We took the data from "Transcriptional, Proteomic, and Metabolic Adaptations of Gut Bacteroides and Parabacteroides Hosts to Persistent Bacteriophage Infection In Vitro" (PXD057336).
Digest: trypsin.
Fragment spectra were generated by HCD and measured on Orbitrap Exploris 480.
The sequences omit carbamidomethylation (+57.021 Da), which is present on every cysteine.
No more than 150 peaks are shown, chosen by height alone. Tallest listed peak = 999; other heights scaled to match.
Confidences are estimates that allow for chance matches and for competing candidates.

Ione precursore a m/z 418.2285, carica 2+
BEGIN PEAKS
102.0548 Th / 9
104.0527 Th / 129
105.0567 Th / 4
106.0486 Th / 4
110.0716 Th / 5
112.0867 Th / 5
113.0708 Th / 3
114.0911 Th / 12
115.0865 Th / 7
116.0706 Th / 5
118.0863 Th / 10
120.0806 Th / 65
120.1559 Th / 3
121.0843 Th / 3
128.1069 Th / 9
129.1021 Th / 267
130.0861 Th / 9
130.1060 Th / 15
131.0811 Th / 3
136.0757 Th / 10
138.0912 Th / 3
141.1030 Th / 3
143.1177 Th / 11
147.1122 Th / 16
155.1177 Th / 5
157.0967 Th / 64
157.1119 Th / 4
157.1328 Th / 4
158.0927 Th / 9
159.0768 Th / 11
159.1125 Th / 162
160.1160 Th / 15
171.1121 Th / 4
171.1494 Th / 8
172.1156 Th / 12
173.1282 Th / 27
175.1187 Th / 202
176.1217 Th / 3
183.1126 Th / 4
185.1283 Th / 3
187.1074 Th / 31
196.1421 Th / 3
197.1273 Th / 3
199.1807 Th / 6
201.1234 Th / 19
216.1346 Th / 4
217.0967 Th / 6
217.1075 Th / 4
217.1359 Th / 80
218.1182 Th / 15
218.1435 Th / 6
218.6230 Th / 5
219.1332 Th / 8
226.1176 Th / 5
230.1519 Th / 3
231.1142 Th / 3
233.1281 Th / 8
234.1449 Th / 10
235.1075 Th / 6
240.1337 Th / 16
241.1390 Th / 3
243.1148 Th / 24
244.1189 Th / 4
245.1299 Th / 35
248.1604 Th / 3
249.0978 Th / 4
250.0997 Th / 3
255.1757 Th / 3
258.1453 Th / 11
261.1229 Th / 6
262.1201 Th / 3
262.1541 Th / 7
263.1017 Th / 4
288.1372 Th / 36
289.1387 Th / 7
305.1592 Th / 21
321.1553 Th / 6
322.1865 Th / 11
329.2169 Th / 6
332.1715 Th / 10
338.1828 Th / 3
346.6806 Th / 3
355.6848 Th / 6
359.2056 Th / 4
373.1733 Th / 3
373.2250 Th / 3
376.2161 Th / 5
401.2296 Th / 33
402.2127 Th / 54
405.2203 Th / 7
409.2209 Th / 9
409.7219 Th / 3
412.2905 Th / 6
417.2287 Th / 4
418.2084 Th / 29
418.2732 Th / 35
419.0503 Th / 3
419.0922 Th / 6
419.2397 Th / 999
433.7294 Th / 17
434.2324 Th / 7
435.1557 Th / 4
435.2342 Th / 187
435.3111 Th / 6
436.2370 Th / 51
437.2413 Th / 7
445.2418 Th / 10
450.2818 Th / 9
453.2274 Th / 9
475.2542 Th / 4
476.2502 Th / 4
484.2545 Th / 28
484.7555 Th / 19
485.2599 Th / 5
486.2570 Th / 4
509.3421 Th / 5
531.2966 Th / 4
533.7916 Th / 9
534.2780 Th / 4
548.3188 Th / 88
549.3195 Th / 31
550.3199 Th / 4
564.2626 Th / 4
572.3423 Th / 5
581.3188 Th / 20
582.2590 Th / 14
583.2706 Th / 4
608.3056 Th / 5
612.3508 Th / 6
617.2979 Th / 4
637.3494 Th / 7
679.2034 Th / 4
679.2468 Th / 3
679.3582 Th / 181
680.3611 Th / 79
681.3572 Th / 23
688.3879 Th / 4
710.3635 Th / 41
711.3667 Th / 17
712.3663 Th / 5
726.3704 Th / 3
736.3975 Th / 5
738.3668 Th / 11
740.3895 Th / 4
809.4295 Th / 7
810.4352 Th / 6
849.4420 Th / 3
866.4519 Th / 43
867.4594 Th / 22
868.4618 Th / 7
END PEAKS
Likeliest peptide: GVMLPYR
Confidence: 0.90
Molecular formula: C38H62N10O9S
Precursor error: +0.3 ppm
Backbone bonds with an ion: 5 of 6
Neutral mass: 834.442 Da
Fragment matches:
129.1021: a2+
175.1187: y1+
435.2342: y3+
679.3582: y5+
104.0527: imm. M
548.3188: y4+
217.1359: ML-CO internal
680.3611: y5+ 13C
157.0967: b2+
436.2370: y3+ 13C
288.1372: b3+
245.1299: ML internal
549.3195: y4+ 13C
130.1060: a2+ 13C
136.0757: imm. Y
409.2209: parent-H2O++
158.0927: y1-NH3+
233.1281: PY-CO internal
289.1387: b3+ 13C
437.2413: y3+ 13C2
261.1229: PY internal
321.1553: y2-NH3+
112.0867: imm. R-NH3
550.3199: y4+ 13C2
105.0567: imm. M 13C
531.2966: y4-NH3+
409.7219: parent-H2O++ 13C
176.1217: y1+ 13C
338.1828: y2+
231.1142: VM internal
Another precursor seems to contribute: SVVTGVEMFRK, charge 3, m/z 418.23; its peaks: y1+ 147.1122, b2+ 187.1074, y3+ 450.2818, y4+ 581.3188, y5+ 710.3635, y6+ 809.4295, y7+ 866.4519